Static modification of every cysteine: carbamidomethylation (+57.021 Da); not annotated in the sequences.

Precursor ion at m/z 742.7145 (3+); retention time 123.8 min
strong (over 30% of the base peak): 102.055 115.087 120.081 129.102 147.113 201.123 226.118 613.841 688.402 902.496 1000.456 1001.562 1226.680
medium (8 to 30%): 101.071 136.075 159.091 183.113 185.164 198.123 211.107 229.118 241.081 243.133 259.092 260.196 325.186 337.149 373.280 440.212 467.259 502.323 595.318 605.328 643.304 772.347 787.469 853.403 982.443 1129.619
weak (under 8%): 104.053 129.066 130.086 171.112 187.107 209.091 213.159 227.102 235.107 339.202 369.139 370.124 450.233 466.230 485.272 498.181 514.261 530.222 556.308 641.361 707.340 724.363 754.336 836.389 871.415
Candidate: EVKQQEEEPQVDVWELLK (very high, 99%)
PTMs: none
Error: +0.0 ppm
Intensity explained: 79%
From protein: Myosin-binding protein C, slow-type (MYBPC1, Q00872)
Location: 198-215
Neutral mass: 2225.122 Da
Stretches of unproven order: E1-V2, K3-Q4, Q5-E7
Peak annotations:
226.12,internal PQ
613.84,y10^2
902.50,y7
129.10,y1-H2O
102.06,a1
1001.56,y8
201.12,a2
1226.68,y10
1000.46,b8
688.40,y5
147.11,y1
982.44,b8-H2O
241.08,internal EE-H2O
260.20,y2
787.47,y6
502.32,y4
259.09,internal EE
605.33,y10-NH3^2
440.21,internal PQVD
325.19,internal PQV
373.28,y3
229.12,b2
198.12,internal PQ-CO
1129.62,y9
101.07,imm Q
211.11,b2-H2O
159.09,imm W
595.32,b5-H2O
853.40,b7-H2O
467.26,b4-H2O
243.13,internal EL
724.36,b6-H2O
871.42,b7
209.09,internal EP-H2O
130.09,y1-NH3
514.26,internal KQQE
530.22,internal DVWE
227.10,internal EP
339.20,b3-H2O
556.31,y9-H2O^2
485.27,b4

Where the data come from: Derived from Homo sapiens. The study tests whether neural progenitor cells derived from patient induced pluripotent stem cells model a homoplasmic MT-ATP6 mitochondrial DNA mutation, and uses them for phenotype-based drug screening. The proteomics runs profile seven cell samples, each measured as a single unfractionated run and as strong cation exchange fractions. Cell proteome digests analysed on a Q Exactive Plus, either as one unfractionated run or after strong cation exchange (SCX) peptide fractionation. Sample details: method: strong cation exchange fractionation; extract: strong cation exchange peptide fraction; fraction: SCX fraction 4. Digestion protease: trypsin. Acquired with HCD fragmentation.